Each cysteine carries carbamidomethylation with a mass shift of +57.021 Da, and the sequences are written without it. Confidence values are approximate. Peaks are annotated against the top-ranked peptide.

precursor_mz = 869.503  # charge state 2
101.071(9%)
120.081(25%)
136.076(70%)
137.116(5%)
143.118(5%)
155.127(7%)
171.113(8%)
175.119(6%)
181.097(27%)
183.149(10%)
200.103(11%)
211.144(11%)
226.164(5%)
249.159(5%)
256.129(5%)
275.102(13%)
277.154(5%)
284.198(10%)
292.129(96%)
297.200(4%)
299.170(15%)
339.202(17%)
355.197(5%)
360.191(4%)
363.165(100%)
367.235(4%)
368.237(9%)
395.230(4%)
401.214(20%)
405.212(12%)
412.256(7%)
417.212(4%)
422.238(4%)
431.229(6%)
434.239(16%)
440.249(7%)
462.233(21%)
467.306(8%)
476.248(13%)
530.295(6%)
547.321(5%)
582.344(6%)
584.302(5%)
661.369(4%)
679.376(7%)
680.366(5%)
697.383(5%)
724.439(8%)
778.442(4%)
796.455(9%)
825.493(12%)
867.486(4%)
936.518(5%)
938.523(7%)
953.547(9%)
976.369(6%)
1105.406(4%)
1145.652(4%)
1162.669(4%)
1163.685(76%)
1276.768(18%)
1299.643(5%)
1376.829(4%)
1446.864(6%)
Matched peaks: 155.127 -> y1, 226.164 -> y2, 297.200 -> y3, 368.237 -> y4, 467.306 -> y5, 724.439 -> y8, 825.493 -> y9, 953.547 -> y10, 1163.685 -> y12, 582.344 -> y12^2+, 1276.768 -> y13, 1446.864 -> y15, 292.129 -> b2, 363.165 -> b3, 462.233 -> b4, 137.116 -> y1-H2O, 936.518 -> y10-NH3, 275.102 -> b2-NH3, 434.239 -> a4, 143.118 -> int. AV-CO, 171.113 -> int. AV, 183.149 -> int. LP-CO, 200.103 -> int. QA, 211.144 -> int. LP, 284.198 -> int. AVL, 299.170 -> int. QAV, 339.202 -> int. PIQ, 412.256 -> int. QAVL, 440.249 -> int. PIQT, 584.302 -> int. PIQTGS, 101.071 -> Imm-Q, 136.076 -> Imm-Y
Plausible peptides: {"YQAVLPIQTGSLVAAAK(+8)": 0.99}
Modifications: a heavy SILAC label on K17 | Chemical formula: C73[13C]6H132N18[15N]2O23 | Share of listed intensity explained: 72% | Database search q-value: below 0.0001 | Protein's organism: Homo sapiens | Order taken from the database: Y1-Q2, P6-I7, G10-L12

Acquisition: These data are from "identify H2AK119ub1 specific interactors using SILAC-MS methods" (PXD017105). Derived from Homo sapiens. Recorded for this sample: strain: HEK293T; material: nuclear extract pull-down; extract: mononucleosome pull-down, in-gel digest; bait: H2AK119ub1 mononucleosome and unmodified H2A mononucleosome mixed. Proteins were proteolysed with trypsin. Instrument: Q Exactive, HCD.